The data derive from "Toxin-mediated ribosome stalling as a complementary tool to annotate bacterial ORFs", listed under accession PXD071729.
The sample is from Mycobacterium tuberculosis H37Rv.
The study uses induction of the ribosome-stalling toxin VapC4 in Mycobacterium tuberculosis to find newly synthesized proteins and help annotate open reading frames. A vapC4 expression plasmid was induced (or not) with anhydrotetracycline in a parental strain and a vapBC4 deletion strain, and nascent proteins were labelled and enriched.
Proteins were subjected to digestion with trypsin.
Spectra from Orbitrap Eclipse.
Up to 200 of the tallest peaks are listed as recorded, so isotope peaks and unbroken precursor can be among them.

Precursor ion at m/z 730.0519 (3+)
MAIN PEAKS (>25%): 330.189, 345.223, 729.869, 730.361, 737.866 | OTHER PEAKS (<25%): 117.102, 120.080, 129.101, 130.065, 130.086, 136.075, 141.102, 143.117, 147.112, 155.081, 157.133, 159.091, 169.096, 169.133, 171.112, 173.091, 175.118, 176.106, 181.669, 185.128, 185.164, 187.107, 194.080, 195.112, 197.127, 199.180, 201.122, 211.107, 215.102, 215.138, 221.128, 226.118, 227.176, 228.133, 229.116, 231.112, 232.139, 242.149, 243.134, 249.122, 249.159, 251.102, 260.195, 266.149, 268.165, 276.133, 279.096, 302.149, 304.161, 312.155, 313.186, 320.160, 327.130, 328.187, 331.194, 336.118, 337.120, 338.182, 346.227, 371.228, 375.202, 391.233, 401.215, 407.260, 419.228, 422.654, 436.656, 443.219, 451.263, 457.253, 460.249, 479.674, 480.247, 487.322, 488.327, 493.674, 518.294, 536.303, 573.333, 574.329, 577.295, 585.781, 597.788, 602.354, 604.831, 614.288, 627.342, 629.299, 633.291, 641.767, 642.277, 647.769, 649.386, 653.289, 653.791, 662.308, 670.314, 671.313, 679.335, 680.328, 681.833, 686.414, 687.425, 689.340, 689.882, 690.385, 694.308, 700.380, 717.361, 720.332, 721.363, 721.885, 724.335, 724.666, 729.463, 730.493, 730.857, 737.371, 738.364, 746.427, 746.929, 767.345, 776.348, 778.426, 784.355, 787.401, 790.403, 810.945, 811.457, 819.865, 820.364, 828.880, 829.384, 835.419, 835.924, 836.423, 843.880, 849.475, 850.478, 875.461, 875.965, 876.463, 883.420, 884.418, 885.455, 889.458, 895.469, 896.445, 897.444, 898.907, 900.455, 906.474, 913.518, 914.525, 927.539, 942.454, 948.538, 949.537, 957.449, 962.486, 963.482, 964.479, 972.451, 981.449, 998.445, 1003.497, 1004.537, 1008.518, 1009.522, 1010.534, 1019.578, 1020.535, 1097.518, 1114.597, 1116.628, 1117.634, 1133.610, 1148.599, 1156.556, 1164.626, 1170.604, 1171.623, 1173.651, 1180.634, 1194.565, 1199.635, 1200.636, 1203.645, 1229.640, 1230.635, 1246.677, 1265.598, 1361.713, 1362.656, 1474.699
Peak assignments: 175.12 y1 +R, 232.14 y2 +G, 835.42 y7, 906.47 y8 +A, 963.48 y9 +G, 1148.60 y11 +GK, 689.34 y13++ +ND, 1474.70 y14 +P, 737.87 y14++, 787.40 y15++ +V, 835.92 y16++ +P, 885.46 y17++ +V, 249.12 b2 +FT, 320.16 b3 +A, 419.23 b4 +V, 518.29 b5 +V, 811.46 b8 +PVP, 680.33 y13-H2O++, 231.11 b2-H2O, 302.15 b3-H2O, 401.22 b4-H2O, 221.13 a2, 391.23 a4, 120.08 F immonium, 738.36 y14++ 13C, 836.42 y16++ 13C, 964.48 y9 13C
Suggested sequence: FTAVVPVPNDGKGAELVFN[Deamidated]GR [fairly confident]
Modifications: deamidation on N19; Elemental formula: C99H154N26O30; Source protein: (3R)-hydroxyacyl-ACP dehydratase subunit HadB (hadB, I6WYY7); Taxon: Mycobacterium tuberculosis; Order taken from the database: F1-T2, N9-D10, G11-K12, E15-N19